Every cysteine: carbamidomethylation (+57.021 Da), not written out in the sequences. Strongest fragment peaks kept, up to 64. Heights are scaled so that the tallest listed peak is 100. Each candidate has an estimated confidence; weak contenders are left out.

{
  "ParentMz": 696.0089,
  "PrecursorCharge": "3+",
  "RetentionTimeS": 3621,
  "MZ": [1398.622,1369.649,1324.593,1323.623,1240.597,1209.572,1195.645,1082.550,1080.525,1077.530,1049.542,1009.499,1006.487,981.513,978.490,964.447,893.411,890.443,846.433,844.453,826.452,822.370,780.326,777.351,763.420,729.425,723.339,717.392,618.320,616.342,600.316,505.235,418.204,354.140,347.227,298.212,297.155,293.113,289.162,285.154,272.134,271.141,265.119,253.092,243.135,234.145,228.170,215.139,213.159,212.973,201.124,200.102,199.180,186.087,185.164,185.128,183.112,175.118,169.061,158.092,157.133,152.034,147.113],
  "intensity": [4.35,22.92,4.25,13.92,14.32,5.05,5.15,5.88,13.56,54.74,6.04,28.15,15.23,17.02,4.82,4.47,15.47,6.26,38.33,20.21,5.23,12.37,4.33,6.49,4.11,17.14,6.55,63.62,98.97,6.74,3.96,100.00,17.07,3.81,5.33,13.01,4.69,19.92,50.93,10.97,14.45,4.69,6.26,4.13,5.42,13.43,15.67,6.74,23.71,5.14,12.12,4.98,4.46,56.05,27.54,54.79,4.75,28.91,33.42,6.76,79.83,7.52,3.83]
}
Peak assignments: 505.235 is y_4; 618.320 is y_5; 157.133 is a_2; 717.392 is y_6; 185.128 is b_2; 1077.530 is b_10; 289.162 is y_2; 846.433 is y_7; 175.118 is y_1; 1009.499 is y_8; 185.164 is internal-VI-28; 213.159 is internal-VI; 1369.649 is b_12; 293.113 is internal-YE; 418.204 is y_3; 1006.487 is b_9; 272.134 is y_2-17; 1240.597 is b_11; 1323.623 is y_11; 1080.525 is y_9; 298.212 is b_3; 201.124 is internal-IS; 158.092 is y_1-17; 215.139 is internal-IE-28; 265.119 is internal-YE-28; 1049.542 is a_10; 243.135 is internal-IE; 1209.572 is y_10; 200.102 is internal-QA; 183.112 is internal-IS-18; 600.316 is y_5-18
Proposed sequence: ALIEQAHNEAYEVISENR (prob. 99%)
Elemental formula: C89H140N26O32; Bonds covered: 13 of 17; Observed mass: 2085.005 Da
Likely co-fragmented peptide: DRGTSM[Oxidation]LLITHDLGLAAER (3+), giving 616.342 is y_6; 729.425 is y_7; 777.351 is b_7; 844.453 is y_8; 890.443 is b_8; 981.513 is y_9; 1082.550 is y_10; 1195.645 is y_11

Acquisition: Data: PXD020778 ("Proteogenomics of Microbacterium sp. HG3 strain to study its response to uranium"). Species: Microbacterium sp. Sample details: strain: HG3. Protease used: trypsin. Instrument used: Q Exactive HF.